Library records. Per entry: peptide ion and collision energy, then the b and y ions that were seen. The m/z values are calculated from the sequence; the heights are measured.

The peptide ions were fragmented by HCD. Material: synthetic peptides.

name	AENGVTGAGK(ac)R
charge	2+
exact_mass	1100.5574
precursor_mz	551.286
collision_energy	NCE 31
175.1190 / 4% = y1+
201.0870 / 14% = b2+
315.1299 / 4% = b3+
316.1797 / 1% = y6++
372.1514 / 9% = b4+
402.2459 / 9% = y3+
471.2198 / 3% = b5+
473.2831 / 6% = y4+
530.3045 / 35% = y5+
631.3522 / 100% = y6+
730.4206 / 11% = y7+
787.4421 / 19% = y8+
901.4850 / 18% = y9+

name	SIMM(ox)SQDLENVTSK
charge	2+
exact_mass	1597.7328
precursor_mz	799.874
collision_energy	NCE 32
147.1128 / 21% = y1+
201.1234 / 87% = b2+
234.1448 / 41% = y2+
332.1638 / 44% = b3+
335.1925 / 82% = y3+
434.2609 / 22% = y4+
479.1992 / 15% = b4+
548.3038 / 50% = y5+
566.2313 / 3% = b5+
634.2953 / 8% = y11++
677.3464 / 44% = y6+
694.2899 / 3% = b6+
699.8156 / 14% = y12++
790.4305 / 32% = y7+
809.3168 / 3% = b7+
905.4575 / 50% = y8+
1033.5160 / 21% = y9+
1051.4435 / 2% = b9+
1120.5481 / 100% = y10+
1165.4863 / 2% = b10+
1264.5548 / 2% = b11+
1267.5835 / 21% = y11+
1398.6239 / 13% = y12+

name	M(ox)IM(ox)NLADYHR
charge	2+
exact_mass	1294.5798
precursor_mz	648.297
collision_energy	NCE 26
175.1190 / 28% = y1+
261.1267 / 34% = b2+
312.1779 / 27% = y2+
408.1621 / 24% = b3+
475.2412 / 40% = y3+
518.2375 / 42% = y8++
522.2051 / 15% = b4+
574.7795 / 15% = y9++
590.2681 / 45% = y4+
635.2891 / 30% = b5+
661.3052 / 100% = y5+
706.3262 / 7% = b6+
774.3893 / 31% = y6+
821.3532 / 7% = b7+
888.4323 / 65% = y7+
1035.4677 / 83% = y8+
1121.4755 / 6% = b9+
1148.5518 / 7% = y9+

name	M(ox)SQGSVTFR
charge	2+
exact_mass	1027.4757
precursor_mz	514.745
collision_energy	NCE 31
175.1190 / 8% = y1+
235.0747 / 21% = b2+
322.1874 / 9% = y2+
363.1333 / 14% = b3+
397.7114 / 3% = y7++
420.1548 / 2% = b4+
423.2350 / 34% = y3+
522.3035 / 19% = y4+
609.3355 / 24% = y5+
666.3569 / 100% = y6+
794.4155 / 52% = y7+
881.4476 / 28% = y8+

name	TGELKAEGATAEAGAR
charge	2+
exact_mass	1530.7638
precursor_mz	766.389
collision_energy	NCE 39
159.0764 / 38% = b2+
175.1190 / 16% = y1+
288.1190 / 77% = b3+
303.1775 / 3% = y3+
374.2146 / 28% = y4+
401.2031 / 9% = b4+
503.2572 / 4% = y5+
566.2913 / 7% = y12++
574.2944 / 8% = y6+
600.3351 / 6% = b6+
675.3420 / 12% = y7+
729.3777 / 2% = b7+
746.3792 / 9% = y8+
803.4006 / 51% = y9+
932.4432 / 52% = y10+
1003.4803 / 100% = y11+
1131.5753 / 32% = y12+
1244.6593 / 4% = y13+

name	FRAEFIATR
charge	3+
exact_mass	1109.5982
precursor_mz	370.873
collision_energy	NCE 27
174.1055 / 1% = y3++
175.1190 / 12% = y1+
230.6475 / 2% = y4++
252.6319 / 2% = b4++
276.1666 / 14% = y2+
304.1768 / 3% = b2+
347.2037 / 100% = y3+
368.7030 / 4% = y6++
375.2139 / 2% = b3+
460.2878 / 19% = y4+
504.2565 / 48% = b4+
607.3562 / 3% = y5+
651.3250 / 66% = b5+
736.3988 / 2% = y6+
764.4090 / 3% = b6+